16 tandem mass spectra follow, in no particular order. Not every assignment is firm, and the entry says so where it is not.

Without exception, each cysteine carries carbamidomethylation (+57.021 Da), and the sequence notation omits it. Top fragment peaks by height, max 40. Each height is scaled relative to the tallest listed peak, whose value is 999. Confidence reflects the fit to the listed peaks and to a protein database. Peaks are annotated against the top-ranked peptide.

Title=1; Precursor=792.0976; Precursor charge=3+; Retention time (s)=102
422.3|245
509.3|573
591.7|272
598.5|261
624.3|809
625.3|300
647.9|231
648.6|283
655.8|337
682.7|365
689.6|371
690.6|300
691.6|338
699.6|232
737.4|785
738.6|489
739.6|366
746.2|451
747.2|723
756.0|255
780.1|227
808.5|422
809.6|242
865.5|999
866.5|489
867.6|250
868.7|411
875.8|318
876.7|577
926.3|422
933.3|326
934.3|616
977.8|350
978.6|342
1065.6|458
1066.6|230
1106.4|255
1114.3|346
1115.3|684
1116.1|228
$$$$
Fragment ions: 422.3 is y3+, 509.3 is y4+, 624.3 is y5+, 625.3 is y5+ isotope, 655.8 is b11++, 737.4 is y6+, 865.5 is y7+, 866.5 is y7+ isotope, 978.6 is y8+, 1065.6 is y9+
Hits:
1. RPQ(deam)VLDIPYLLSIQLDSFQK [55%]
2. RPQVLDIPYLLSIQLDSFQK isolated at M+1 [15%]
Either deamidation, or the instrument picked a heavier isotope.

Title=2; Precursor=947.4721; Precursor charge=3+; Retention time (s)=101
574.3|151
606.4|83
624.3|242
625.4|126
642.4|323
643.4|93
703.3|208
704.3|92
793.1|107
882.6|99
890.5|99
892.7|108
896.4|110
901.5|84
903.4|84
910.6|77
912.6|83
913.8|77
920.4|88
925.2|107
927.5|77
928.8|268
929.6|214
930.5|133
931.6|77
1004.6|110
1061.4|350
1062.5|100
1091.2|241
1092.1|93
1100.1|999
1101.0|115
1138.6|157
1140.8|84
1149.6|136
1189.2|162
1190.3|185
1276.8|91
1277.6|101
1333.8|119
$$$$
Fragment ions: 574.3 is y5+, 624.3 is b6-H2O+, 625.4 is b6-H2O+ isotope, 642.4 is b6+, 643.4 is b6+ isotope, 703.3 is y6+, 704.3 is y6+ isotope, 890.5 is b16++, 1004.6 is y9+, 1061.4 is y10+, 1062.5 is y10+ isotope, 1091.2 is y20-H2O++, 1100.1 is y20++, 1149.6 is y21++, 1190.3 is y11+, 1277.6 is b24++, 1333.8 is b25++
Hits:
1. TTINLVPEN(deam)EVLNVLEGDDAETNALR [55%]
2. TTINLVPENEVLN(deam)VLEGDDAETNALR [25%]
The doubt is over which residue is modified.

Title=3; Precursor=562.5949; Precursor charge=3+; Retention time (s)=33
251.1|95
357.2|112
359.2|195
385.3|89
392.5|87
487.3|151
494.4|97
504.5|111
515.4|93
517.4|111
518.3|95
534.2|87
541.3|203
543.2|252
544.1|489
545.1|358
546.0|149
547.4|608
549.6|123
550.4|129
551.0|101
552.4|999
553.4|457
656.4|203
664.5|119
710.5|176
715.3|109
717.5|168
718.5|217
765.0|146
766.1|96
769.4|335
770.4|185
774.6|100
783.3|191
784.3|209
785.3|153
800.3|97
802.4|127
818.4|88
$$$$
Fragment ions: 251.1 is b2+, 359.2 is y3+, 551.0 is y10++, 664.5 is b12++, 715.3 is b6+, 718.5 is y13++, 802.4 is b7+
Hits:
1. HLFTSESVSEGH(ox)PDK [15%]
2. H(ox)LFTSESVSEGHPDK [10%]
The doubt is over which residue is modified.

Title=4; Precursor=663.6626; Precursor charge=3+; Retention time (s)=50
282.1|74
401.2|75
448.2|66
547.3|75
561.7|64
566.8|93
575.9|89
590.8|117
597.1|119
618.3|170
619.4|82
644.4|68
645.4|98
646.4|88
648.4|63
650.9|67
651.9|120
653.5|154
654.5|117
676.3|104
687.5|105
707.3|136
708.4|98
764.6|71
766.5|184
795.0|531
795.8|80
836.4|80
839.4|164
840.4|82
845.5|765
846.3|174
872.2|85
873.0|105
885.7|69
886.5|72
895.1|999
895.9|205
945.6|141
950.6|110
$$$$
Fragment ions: 282.1 is b3-H2O+, 448.2 is y4+, 547.3 is y5+, 566.8 is b12-H2O++, 575.9 is b12++, 597.1 is y17+++, 645.4 is a8+, 648.4 is b13-H2O++, 676.3 is y6+, 687.5 is y12++, 766.5 is y14++, 795.0 is y15++, 836.4 is y16-H2O++, 839.4 is y7+, 840.4 is y7+ isotope, 845.5 is y16++, 895.1 is y17++, 945.6 is y18++
Hits:
1. VTVTGGTGKD(me)GYYEVSVDK [55%]
2. VTVTGGTGK(me)DGYYEVSVDK [30%]
The doubt is over which residue is modified.

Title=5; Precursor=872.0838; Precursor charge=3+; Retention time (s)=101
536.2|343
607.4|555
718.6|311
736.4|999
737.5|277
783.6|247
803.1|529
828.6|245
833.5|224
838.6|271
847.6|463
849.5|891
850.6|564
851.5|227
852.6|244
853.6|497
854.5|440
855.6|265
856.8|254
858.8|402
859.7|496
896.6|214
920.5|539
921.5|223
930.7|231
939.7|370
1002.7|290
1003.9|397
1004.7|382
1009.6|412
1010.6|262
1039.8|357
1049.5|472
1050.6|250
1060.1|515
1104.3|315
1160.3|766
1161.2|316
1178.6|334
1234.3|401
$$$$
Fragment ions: 536.2 is y4+, 607.4 is y5+, 718.6 is b13++, 736.4 is y6+, 737.5 is y6+ isotope, 803.1 is y14++, 838.6 is b15-H2O++, 847.6 is b15++, 849.5 is y7+, 850.6 is y7+ isotope, 859.7 is y15++, 896.6 is b8+, 920.5 is y8+, 921.5 is y8+ isotope, 930.7 is b17-H2O++, 939.7 is b17++, 1002.7 is y18++, 1003.9 is b18++, 1009.6 is b9+, 1010.6 is b9+ isotope, 1039.8 is b19++, 1049.5 is y9+, 1050.6 is y9+ isotope, 1060.1 is y19++, 1104.3 is b20++, 1160.3 is y21++, 1178.6 is y10+, 1234.3 is b22++
Hits:
1. FFSIDGTKLPDDVEEAIEAEMEK isolated at M+1 [99%]

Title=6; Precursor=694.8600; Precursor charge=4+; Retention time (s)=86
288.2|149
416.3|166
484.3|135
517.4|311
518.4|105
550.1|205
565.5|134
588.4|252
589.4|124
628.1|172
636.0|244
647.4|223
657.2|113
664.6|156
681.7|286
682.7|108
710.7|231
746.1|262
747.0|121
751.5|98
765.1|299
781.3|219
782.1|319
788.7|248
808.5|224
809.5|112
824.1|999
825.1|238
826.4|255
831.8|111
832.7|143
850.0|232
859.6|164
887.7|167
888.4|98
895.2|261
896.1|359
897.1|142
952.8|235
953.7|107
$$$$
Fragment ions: 484.3 is b5+, 517.4 is y13+++, 647.4 is b6+, 681.7 is y19+++, 710.7 is y20+++, 765.1 is y21+++, 788.7 is y22+++, 824.1 is y14++, 826.4 is y23+++, 850.0 is y24+++, 859.6 is y15++, 888.4 is b9+, 895.2 is y16++
Hits:
1. DLALAYSPGVAAPCLEIEKDPLAAYK isolated at M+1 [99%]

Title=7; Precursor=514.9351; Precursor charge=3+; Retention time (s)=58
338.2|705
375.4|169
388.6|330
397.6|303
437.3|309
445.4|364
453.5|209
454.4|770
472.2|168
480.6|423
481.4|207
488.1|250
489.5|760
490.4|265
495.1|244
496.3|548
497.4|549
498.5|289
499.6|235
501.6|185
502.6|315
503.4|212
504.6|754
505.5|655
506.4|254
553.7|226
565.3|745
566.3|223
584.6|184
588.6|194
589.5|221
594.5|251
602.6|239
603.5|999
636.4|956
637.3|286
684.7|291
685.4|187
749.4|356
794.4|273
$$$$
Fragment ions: 338.2 is y2+, 375.4 is y6++, 397.6 is b9++, 437.3 is y3+, 454.4 is b10++, 553.7 is b12++, 565.3 is y4+, 566.3 is y4+ isotope, 594.5 is b13-H2O++, 603.5 is b13++, 636.4 is y5+, 637.3 is y5+ isotope, 749.4 is y6+, 794.4 is b9+
Hits:
1. GHN(deam)ALGATALAQVYR [85%]

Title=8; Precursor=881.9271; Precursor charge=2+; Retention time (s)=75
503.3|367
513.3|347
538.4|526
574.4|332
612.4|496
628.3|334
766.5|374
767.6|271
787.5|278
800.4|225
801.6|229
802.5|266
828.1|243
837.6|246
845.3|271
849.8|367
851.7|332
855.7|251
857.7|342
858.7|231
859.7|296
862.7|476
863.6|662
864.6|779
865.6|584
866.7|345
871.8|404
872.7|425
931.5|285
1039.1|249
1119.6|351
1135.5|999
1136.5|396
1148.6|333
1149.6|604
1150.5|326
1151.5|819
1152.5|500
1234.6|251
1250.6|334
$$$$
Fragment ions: 503.3 is y4+, 513.3 is b6+, 574.4 is y5+, 612.4 is b7+, 802.5 is y7+, 837.6 is y16-H2O++, 872.7 is p-H2O++, 931.5 is y8+, 1151.5 is y10+, 1152.5 is y10+ isotope, 1250.6 is y11+
Hits:
1. AAGAELVGM(diox)EDLADQIK [40%]

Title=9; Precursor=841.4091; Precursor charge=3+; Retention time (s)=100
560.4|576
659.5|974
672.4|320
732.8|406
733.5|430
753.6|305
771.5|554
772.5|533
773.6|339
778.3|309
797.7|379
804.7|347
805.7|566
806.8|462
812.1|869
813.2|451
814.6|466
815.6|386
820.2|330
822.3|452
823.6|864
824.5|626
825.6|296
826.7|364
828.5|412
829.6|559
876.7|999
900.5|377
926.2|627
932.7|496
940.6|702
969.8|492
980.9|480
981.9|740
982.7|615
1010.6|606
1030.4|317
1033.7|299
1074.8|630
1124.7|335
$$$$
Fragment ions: no assignments
Hits: no reliable match

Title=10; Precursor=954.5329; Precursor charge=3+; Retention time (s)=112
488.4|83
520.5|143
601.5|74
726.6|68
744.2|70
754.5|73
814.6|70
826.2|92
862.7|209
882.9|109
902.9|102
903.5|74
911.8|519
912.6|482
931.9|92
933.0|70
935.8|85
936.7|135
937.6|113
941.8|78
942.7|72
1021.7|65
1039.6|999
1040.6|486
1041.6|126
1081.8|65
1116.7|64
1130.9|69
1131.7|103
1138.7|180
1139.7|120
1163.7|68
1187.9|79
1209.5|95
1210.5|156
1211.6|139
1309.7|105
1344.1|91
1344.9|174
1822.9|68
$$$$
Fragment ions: 488.4 is y4+, 520.5 is y9++, 601.5 is y5+, 726.6 is y13++, 754.5 is b7+, 814.6 is y7+, 826.2 is y15++, 862.7 is b17++, 882.9 is y16++, 911.8 is b18++, 931.9 is y17++, 1021.7 is y9-H2O+, 1039.6 is y9+, 1040.6 is y9+ isotope, 1138.7 is y10+, 1139.7 is y10+ isotope, 1187.9 is b23++, 1344.1 is b26++, 1822.9 is b18+
Hits:
1. AQILQQ(deam)AGTSVLAQANQVPQNVLSLLR [30%]
2. AQILQ(deam)QAGTSVLAQANQVPQNVLSLLR [30%]
3. AQ(deam)ILQQAGTSVLAQANQVPQNVLSLLR [30%]
The doubt is over which residue is modified.

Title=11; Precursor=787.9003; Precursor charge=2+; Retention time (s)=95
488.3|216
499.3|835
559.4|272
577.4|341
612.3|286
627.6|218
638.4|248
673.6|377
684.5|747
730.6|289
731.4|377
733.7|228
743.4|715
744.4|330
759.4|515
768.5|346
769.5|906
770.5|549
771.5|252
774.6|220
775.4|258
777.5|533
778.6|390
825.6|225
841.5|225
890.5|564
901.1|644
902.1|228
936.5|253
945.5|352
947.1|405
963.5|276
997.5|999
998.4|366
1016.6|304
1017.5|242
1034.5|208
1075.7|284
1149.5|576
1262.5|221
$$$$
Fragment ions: 488.3 is y4+, 559.4 is y5+, 612.3 is b6+, 731.4 is y12++, 777.5 is y6+, 963.5 is y7+, 1016.6 is b8+, 1017.5 is b8+ isotope, 1034.5 is y8+, 1149.5 is y9+, 1262.5 is y10+
Hits:
1. NPTIDAWW(diox)ALLSR [80%]
2. NPTLDAWW(diox)ALLSR [10%]
The I/L forms fit the peaks equally well.

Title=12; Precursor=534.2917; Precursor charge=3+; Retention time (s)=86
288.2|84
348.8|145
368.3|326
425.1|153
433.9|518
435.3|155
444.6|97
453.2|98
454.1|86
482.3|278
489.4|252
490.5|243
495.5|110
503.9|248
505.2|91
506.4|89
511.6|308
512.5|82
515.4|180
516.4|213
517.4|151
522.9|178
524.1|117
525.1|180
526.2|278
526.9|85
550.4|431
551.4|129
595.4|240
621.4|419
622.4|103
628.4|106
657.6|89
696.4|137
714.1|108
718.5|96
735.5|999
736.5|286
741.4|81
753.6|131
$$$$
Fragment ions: 288.2 is y2+, 348.8 is b7++, 368.3 is b8-H2O++ or y6++, 433.9 is b9++, 435.3 is y3+, 453.2 is y8++, 482.3 is b5+, 503.9 is y9++, 550.4 is y4+, 551.4 is y4+ isotope, 595.4 is b6+, 621.4 is y5+, 622.4 is y5+ isotope, 657.6 is b13++, 696.4 is b7+, 714.1 is b14++, 718.5 is y6-NH3+, 735.5 is y6+, 736.5 is y6+ isotope
Hits:
1. (+26)-VAEVGITGLNADFLR [85%]

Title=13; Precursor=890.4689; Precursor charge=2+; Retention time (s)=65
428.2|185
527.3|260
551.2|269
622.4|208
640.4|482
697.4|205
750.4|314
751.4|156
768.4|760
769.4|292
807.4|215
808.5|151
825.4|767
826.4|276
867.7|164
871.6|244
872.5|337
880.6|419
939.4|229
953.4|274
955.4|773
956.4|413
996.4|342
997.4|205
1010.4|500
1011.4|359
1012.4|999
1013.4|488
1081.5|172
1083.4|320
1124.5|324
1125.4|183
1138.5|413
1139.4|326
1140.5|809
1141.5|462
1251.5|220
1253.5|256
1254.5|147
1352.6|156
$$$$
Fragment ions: 428.2 is b4+, 527.3 is b5+, 551.2 is y5+, 622.4 is b6-H2O+, 640.4 is b6+, 697.4 is b7+, 750.4 is b8-H2O+, 768.4 is b8+, 769.4 is b8+ isotope, 807.4 is b9-H2O+, 825.4 is b9+, 826.4 is b9+ isotope, 955.4 is y9+, 956.4 is y9+ isotope, 1012.4 is y10+, 1013.4 is y10+ isotope, 1083.4 is y11+, 1140.5 is y12+, 1141.5 is y12+ isotope, 1253.5 is y13+, 1254.5 is y13+ isotope, 1352.6 is y14+
Hits:
1. TQVVVLGAGP(ox)AGYSAAFR [35%]

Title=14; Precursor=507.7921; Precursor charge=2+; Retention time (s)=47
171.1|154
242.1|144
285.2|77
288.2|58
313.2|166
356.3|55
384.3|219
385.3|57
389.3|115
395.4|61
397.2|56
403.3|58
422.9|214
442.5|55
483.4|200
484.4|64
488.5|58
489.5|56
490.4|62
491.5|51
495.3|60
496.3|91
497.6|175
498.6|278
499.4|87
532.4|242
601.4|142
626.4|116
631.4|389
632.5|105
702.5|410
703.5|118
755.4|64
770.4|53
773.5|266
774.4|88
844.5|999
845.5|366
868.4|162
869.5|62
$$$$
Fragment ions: 171.1 is b2+, 242.1 is b3+, 285.2 is a4+, 313.2 is b4+, 356.3 is a5+, 384.3 is b5+, 385.3 is b5+ isotope, 389.3 is y3+, 422.9 is y8++, 483.4 is b6+, 484.4 is b6+ isotope, 532.4 is y4+, 626.4 is b7+, 631.4 is y5+, 632.5 is y5+ isotope, 702.5 is y6+, 703.5 is y6+ isotope, 773.5 is y7+, 774.4 is y7+ isotope, 844.5 is y8+, 845.5 is y8+ isotope, 868.4 is b9+, 869.5 is b9+ isotope
Hits:
1. AVAAAVE(me)ELK [55%]
2. AVAAAVEE(me)LK [30%]
The doubt is over which residue is modified.

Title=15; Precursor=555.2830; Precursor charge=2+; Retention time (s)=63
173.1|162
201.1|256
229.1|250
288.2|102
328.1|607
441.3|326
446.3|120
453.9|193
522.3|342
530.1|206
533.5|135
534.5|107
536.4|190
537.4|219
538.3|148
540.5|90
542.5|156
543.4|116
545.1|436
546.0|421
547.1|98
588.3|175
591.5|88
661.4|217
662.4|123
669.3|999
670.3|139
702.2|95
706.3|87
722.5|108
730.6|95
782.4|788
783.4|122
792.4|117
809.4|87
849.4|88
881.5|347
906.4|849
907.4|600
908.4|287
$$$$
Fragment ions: 201.1 is a2+, 229.1 is b2+, 328.1 is b3+, 441.3 is b4+, 522.3 is y4+, 588.3 is b5+, 669.3 is y5+, 670.3 is y5+ isotope, 702.2 is b6+, 782.4 is y6+, 783.4 is y6+ isotope, 849.4 is b7+, 881.5 is y7+
Hits:
1. (+26)-SDVLFNFNK [85%]

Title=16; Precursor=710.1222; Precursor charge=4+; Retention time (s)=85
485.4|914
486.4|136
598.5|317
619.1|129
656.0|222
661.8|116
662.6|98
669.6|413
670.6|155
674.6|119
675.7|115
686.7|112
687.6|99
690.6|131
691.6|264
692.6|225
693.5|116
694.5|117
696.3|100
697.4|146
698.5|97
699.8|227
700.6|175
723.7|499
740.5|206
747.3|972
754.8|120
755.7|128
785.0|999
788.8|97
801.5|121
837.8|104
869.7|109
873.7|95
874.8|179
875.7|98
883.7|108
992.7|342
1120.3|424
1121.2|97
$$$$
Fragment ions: 485.4 is y5+, 486.4 is y5+ isotope, 598.5 is y6+, 656.0 is b13++, 669.6 is y7+, 670.6 is y7+ isotope, 740.5 is y8+, 837.8 is y16++, 883.7 is b17-H2O++, 992.7 is b19++, 1120.3 is b22++
Hits:
1. AAQQVATLHGGEFPQTFAEIAALPGVGR isolated at M+1 [90%]

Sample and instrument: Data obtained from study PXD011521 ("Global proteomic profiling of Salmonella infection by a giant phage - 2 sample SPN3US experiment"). Digestion: trypsin. Measured on LTQ Orbitrap Velos. The fragment scans are low resolution (about ±0.5 m/z).